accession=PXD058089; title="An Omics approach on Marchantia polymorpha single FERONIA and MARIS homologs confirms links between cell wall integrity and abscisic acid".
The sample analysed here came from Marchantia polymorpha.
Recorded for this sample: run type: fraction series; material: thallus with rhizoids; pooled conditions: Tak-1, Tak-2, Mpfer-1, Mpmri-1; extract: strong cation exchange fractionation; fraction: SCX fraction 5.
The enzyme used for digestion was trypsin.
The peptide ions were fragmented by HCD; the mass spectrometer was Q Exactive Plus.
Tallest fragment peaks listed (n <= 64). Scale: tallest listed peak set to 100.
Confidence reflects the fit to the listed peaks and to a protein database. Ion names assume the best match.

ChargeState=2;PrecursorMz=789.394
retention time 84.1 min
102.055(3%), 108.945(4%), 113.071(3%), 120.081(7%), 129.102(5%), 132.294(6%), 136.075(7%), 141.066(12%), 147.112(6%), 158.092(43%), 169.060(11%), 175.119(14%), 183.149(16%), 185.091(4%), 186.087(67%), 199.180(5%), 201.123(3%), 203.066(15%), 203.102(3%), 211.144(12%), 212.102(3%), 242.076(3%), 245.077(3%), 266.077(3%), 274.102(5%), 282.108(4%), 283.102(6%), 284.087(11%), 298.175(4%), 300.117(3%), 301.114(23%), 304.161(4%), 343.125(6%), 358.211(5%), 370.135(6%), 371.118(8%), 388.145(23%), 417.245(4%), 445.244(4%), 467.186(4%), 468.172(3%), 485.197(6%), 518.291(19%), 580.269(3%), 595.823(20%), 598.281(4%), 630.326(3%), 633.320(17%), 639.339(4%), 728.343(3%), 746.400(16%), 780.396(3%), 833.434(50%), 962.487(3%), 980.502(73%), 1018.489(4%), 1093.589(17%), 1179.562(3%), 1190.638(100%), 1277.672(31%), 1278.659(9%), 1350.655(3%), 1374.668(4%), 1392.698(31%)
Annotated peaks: 175.119: y1+, 304.161: y2+, 417.245: y3+, 518.291: y4+, 633.320: y5+, 746.400: y6+, 833.434: y7+, 980.502: y8+, 1093.589: y9+, 1190.638: y10+, 595.823: y10++, 1277.672: y11+, 639.339: y11++, 1392.698: y12+, 186.087: b2+, 301.114: b3+, 388.145: b4+, 485.197: b5+, 598.281: b6+, 962.487: y8-H2O+, 169.060: b2-NH3+, 283.102: b3-H2O+, 284.087: b3-NH3+, 370.135: b4-H2O+, 371.118: b4-NH3+, 467.186: b5-H2O+, 468.172: b5-NH3+, 580.269: b6-H2O+, 158.092: a2+, 183.149: int PI-CO, 185.091: int SP, 201.123: int SI, 203.066: int DS, 211.144: int PI, 274.102: int ADS, 282.108: int DSP-H2O, 298.175: int SPI, 300.117: int DSP, 358.211: int PIF, 445.244: int SPIF, 102.055: Imm-E, 120.081: Imm-F
Assignment: NADSPIFSIDTLER
Probability: 0.99
Modified residues: none
Chemical formula: C68H108N18O25
Calculated monoisotopic mass: 1576.7733 Da
Bonds covered: 12 of 13
Measured neutral mass: 1576.773 Da